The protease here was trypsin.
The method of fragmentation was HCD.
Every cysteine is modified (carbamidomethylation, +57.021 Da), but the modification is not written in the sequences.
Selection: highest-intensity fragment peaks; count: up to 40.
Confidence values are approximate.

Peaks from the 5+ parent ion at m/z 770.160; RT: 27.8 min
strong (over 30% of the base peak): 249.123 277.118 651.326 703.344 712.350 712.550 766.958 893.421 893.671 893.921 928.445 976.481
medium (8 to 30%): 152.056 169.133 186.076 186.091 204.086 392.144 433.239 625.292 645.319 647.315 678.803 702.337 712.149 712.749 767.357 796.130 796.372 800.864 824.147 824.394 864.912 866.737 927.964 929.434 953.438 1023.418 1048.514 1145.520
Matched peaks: 433.24 = y4, 645.32 = y6, 702.34 = y7, 928.45 = y9, 927.96 = y18++, 976.48 = y19++, 651.33 = y19+++, 1048.51 = y21++, 866.74 = y26+++, 277.12 = b2, 392.14 = b3, 824.39 = b6, 953.44 = b7, 625.29 = b10++, 796.37 = b14++, 249.12 = a2
Peptide matches: {"FEDYLREPAQGDLGCGSPPHRPPAPSSPEGPDTGQK": "strong, 90%"}
Elemental formula: C165H248N48O57S
Calculated mass: 3845.7704 Da
Explained intensity: 38%
Bonds covered: 13 of 35
Neutral mass: 3845.764 Da